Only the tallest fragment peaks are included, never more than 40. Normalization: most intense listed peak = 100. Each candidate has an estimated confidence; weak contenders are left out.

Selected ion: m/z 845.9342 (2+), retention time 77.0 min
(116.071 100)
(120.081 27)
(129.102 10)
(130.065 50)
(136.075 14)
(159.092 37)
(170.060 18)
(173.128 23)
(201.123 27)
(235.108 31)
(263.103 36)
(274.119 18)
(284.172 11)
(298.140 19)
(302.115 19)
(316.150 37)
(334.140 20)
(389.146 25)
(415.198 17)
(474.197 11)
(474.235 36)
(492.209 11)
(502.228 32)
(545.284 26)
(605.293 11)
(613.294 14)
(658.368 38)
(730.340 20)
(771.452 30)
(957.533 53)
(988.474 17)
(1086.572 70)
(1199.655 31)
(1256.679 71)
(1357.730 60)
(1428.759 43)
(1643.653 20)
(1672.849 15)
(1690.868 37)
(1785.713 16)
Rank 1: DFATGLEWILNFHK (secure, 99%)
PTMs: none | Theoretical neutral mass: 1689.8515 Da | Precursor error: +1.4 ppm | Matched intensity: 55% | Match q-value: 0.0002 | Observed mass: 1689.854 Da | Order not fixed by the main ion series: D1-F2, N11-F12, H13-K14
Marked peaks:
120.081 Imm-F
129.102 y1-H2O
159.092 Imm-W
235.108 a2
263.103 b2
284.172 y2
334.140 b3
474.197 b5-H2O
492.209 b5
545.284 y4
605.293 b6
658.368 y5
771.452 y6
957.533 y7
1086.572 y8
1199.655 y9
1256.679 y10
1357.730 y11
1428.759 y12
1690.868 precursor

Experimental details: Cleaved with trypsin. The instrument in this experiment was Orbitrap Exploris 480.